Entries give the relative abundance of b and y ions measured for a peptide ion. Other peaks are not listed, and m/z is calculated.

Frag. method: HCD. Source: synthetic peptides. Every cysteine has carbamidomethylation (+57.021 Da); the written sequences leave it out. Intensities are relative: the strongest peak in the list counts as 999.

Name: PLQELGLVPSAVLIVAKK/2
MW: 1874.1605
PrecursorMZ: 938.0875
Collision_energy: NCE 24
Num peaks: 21
147.1128 10 y1+
275.2078 10 y2+
339.2027 120 b3+
346.2449 50 y3+
445.3133 60 y4+
468.2453 140 b4+
558.3973 10 y5+
581.3293 280 b5+
638.3508 110 b6+
671.4814 10 y6+
751.4349 300 b7+
833.0191 120 y16++
850.5033 659 b8+
889.5612 10 y17++
1025.6718 999 y10+
1124.7401 250 y11+
1237.8242 90 y12+
1294.8457 350 y13+
1407.9297 80 y14+
1430.8617 10 b14+
1536.9723 30 y15+

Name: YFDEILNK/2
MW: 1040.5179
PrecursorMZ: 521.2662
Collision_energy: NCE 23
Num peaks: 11
261.1557 30 y2+
311.1390 310 b2+
374.2398 500 y3+
426.1660 90 b3+
439.7346 20 y7++
487.3239 80 y4+
555.2086 40 b4+
616.3665 90 y5+
668.2926 40 b5+
731.3934 999 y6+
878.4618 310 y7+

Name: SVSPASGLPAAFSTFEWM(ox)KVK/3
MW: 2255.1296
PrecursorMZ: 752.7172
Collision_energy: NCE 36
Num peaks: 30
147.1128 150 y1+
187.1077 999 b2+
246.1812 130 y2+
274.1397 280 b3+
371.1925 20 b4+
374.2762 190 y3+
492.2546 60 y7++
521.3116 170 y4+
542.7784 30 y8++
586.2831 60 b7+
659.8287 50 y10++
695.3472 80 y11++
699.3672 40 b8+
707.3909 310 y5+
730.8658 50 y12++
779.3922 619 y13++
835.9342 50 y14++
836.4335 270 y6+
864.4449 30 y15++
907.9609 60 y16++
943.4795 50 y17++
983.5019 220 y7+
1084.5496 210 y8+
1085.5626 90 b12+
1171.5817 350 y9+
1172.5946 240 b13+
1318.6500 220 y10+
1389.6871 120 y11+
1460.7242 80 y12+
1557.7770 250 y13+

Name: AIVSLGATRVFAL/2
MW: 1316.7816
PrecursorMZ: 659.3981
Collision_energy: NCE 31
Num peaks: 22
132.1019 80 y1+
185.1284 699 b2+
203.1390 160 y2+
284.1969 210 b3+
350.2074 40 y3+
371.2289 190 b4+
435.2638 50 b9++
474.2873 30 y9++
484.3130 20 b5+
541.3344 10 b6+
558.3322 10 b11++
605.3770 60 y5+
706.4246 120 y6+
777.4617 140 y7+
834.4832 999 y8+
869.5203 60 b9+
947.5673 210 y9+
968.5887 110 b10+
1034.5994 470 y10+
1115.6571 90 b11+
1133.6677 200 y11+
1186.6942 20 b12+

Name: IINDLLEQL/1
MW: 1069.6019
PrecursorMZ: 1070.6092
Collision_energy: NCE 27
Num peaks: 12
227.1754 120 b2+
260.1605 80 y2+
341.2183 60 b3+
389.2031 40 y3+
456.2453 999 b4+
502.2871 40 y4+
569.3293 689 b5+
615.3712 30 y5+
682.4134 220 b6+
811.4560 160 b7+
844.4411 20 y7+
939.5146 90 b8+

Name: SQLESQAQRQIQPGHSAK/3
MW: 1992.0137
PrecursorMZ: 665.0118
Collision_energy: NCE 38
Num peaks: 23
147.1128 130 y1+
216.0979 999 b2+
218.1499 60 y2+
305.1819 220 y3+
329.1819 140 b3+
442.2408 110 y4+
458.2245 20 b4+
499.2623 50 y5+
514.7596 20 b9++
561.3123 40 y10++
578.7889 20 b10++
596.3151 689 y6+
625.3416 40 y11++
660.8602 110 y12++
699.3602 30 b12++
724.3737 60 y7+
724.8895 70 y13++
768.4055 290 y14++
832.9268 280 y15++
837.4577 30 y8+
889.4688 340 y16++
965.5163 30 y9+
1320.7131 30 y12+

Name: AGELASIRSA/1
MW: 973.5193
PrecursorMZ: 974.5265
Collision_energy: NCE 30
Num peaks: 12
258.1085 320 b3+
333.1881 120 y3+
371.1925 300 b4+
442.2296 200 b5+
446.2722 150 y4+
529.2617 320 b6+
533.3042 110 y5+
604.3413 120 y6+
717.4254 839 y7+
798.4468 549 b8+
885.4789 260 b9+
903.4894 999 y9+

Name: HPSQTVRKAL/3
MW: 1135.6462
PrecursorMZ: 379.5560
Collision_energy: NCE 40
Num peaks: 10
132.1019 210 y1+
203.1390 40 y2+
235.1190 999 b2+
322.1510 60 b3+
331.2340 90 y3+
487.3351 170 y4+
586.4035 200 y5+
687.4512 360 y6+
815.5098 250 y7+
902.5418 759 y8+

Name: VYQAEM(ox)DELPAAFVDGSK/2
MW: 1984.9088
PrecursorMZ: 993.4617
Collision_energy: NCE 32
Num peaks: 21
147.1128 20 y1+
234.1448 30 y2+
263.1390 130 b2+
291.1663 170 y3+
391.1976 200 b3+
406.1932 220 y4+
462.2347 80 b4+
505.2617 170 y5+
652.3301 220 y6+
723.3672 150 y7+
738.3127 20 b6+
794.4043 50 y8+
891.4570 999 y9+
982.3823 30 b8+
1004.5411 190 y10+
1095.4663 20 b9+
1133.5837 90 y11+
1248.6107 120 y12+
1395.6461 70 y13+
1524.6886 50 y14+
1595.7257 70 y15+

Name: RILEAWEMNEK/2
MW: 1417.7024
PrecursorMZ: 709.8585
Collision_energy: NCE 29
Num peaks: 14
147.1128 409 y1+
276.1554 227 y2+
390.1983 318 y3+
449.7427 136 b7++
512.3191 136 b4+
521.2388 272 y4+
583.3562 182 b5+
636.8057 91 b10++
650.2814 91 y5+
769.4355 409 b6+
898.4781 999 b7+
1029.5186 545 b8+
1143.5615 409 b9+
1272.6041 545 b10+

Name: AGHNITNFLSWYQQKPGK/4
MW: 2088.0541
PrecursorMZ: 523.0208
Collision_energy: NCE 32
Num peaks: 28
129.0659 20 b2+
147.1128 70 y1+
204.1343 70 y2+
247.1295 50 b5++
266.1248 70 b3+
297.6534 80 b6++
301.1870 609 y3+
343.2032 10 y6++
354.6748 70 b7++
374.5294 10 y9+++
380.1677 180 b4+
424.7349 260 y7++
428.2090 120 b8++
429.2820 190 y4+
493.2518 230 b5+
517.7745 250 y8++
557.3406 180 y5+
561.2905 999 y9++
594.2994 130 b6+
617.8326 340 y10++
685.3992 260 y6+
708.3423 360 b7+
748.3882 40 y12++
848.4625 599 y7+
855.4108 360 b8+
1034.5417 60 y8+
1121.5739 100 y9+
1234.6578 10 y10+

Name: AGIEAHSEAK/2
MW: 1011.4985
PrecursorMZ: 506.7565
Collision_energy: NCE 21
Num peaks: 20
129.0659 30 b2+
147.1128 200 y1+
218.1499 969 y2+
242.1499 310 b3+
347.1925 70 y3+
371.1925 280 b4+
386.1852 370 y7++
434.2245 340 y4+
442.2296 160 b5+
442.7273 829 y8++
471.2380 739 y9++
571.2834 500 y5+
579.2885 240 b6+
642.3206 659 y6+
666.3206 70 b7+
771.3632 999 y7+
795.3632 879 b8+
866.4003 290 b9+
884.4472 110 y8+
941.4687 40 y9+

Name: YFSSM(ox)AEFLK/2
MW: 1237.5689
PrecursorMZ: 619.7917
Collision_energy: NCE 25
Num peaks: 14
147.1128 60 y1+
260.1969 30 y2+
311.1390 340 b2+
398.1711 50 b3+
407.2653 60 y3+
421.2098 10 y7++
464.7259 40 y8++
536.3079 30 y4+
538.2601 80 y9++
607.3450 60 y5+
754.3804 50 y6+
841.4124 150 y7+
928.4445 999 y8+
1075.5128 110 y9+